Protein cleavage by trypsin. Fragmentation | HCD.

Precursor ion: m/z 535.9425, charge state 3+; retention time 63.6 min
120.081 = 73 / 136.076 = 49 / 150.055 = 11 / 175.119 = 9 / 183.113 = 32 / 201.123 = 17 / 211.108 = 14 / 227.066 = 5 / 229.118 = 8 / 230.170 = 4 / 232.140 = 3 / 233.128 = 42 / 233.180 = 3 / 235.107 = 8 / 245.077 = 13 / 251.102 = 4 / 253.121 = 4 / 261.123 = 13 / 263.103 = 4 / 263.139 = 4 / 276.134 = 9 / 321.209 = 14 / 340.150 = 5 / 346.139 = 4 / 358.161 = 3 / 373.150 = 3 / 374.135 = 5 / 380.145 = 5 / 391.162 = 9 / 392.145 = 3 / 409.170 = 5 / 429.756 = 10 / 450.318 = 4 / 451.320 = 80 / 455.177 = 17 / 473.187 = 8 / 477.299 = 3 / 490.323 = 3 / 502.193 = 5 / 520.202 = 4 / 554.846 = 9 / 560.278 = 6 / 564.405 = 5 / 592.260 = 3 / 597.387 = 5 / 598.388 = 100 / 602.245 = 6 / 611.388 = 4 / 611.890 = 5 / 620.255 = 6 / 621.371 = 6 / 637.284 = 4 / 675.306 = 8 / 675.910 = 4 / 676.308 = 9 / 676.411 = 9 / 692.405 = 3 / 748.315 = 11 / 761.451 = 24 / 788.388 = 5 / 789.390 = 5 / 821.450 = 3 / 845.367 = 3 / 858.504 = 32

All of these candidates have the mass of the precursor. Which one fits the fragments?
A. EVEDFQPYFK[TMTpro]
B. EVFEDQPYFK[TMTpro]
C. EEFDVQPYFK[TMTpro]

Option A: EVEDFQPYFK[TMTpro]. Totals of matched b and y ions: 11 for A, 9 for B and 8 for C.

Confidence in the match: very strong, 99%
Peak identities:
451.320: y1 +K[TMTpro]
598.388: y2 +F
761.451: y3 +Y
858.504: y4 +P
429.756: y4^2
229.118: b2 +EV
358.161: b3 +E
473.187: b4 +D
620.255: b5 +F
748.315: b6 +Q
845.367: b7 +P
211.108: b2-H2O
340.150: b3-H2O
455.177: b4-H2O
602.245: b5-H2O
201.123: a2
592.260: a5
227.066: int. ED-H2O
233.128: int. PY-CO
235.107: int. DF-CO
245.077: int. ED
261.123: int. PY
263.103: int. DF
276.134: int. FQ
374.135: int. EDF-H2O
391.162: int. DFQ
392.145: int. EDF
520.202: int. EDFQ
120.081: imm(F)
136.076: imm(Y)